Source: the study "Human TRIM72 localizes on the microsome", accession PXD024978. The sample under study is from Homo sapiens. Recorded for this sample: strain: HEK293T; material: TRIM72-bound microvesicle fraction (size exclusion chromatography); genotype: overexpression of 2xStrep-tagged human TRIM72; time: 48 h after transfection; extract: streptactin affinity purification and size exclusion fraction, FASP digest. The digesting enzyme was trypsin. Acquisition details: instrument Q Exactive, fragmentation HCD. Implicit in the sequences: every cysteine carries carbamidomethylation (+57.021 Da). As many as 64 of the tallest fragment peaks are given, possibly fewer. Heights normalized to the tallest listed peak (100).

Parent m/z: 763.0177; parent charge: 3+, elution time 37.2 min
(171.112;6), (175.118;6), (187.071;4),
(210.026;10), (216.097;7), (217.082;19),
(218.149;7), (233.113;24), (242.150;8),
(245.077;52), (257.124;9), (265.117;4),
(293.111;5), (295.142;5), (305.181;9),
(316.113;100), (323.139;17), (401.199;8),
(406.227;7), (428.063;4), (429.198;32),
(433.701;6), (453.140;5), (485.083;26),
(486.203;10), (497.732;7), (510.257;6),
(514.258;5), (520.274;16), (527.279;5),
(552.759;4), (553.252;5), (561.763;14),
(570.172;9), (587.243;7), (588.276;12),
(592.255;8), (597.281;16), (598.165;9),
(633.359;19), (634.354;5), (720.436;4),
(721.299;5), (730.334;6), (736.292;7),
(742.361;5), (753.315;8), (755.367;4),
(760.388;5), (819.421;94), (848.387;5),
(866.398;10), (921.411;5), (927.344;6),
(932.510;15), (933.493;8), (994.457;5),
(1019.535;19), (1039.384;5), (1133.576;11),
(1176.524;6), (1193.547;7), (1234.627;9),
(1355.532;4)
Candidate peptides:
* DEAIYECTATNSLGEINTSAK (confidence 0.99)
Chemical formula: C94H151N25O39S
Matched intensity: 60%
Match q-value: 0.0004
Protein match: Receptor-type tyrosine-protein phosphatase F (PTPRF, P10586)
Protein positions: 101-121
Species: Homo sapiens
Neutral mass: 2286.031 Da
Stretches of unproven order: D1-E2, C7-A9, G14-E15, A20-K21
Fragment assignments:
171.112  int LG
187.071  int GE
216.097  int TN
217.082  a2
218.149  y2
245.077  b2
265.117  int YE-28
293.111  int YE
305.181  y3
316.113  b3
401.199  a4
406.227  y4
429.198  b4
453.140  int YEC
520.274  y5
592.255  b5
633.359  y6
721.299  b6
819.421  y8
848.387  y16(2+)
921.411  y17-17(2+)
932.510  y9
1019.535  y10
1133.576  y11
1234.627  y12
1355.532  b12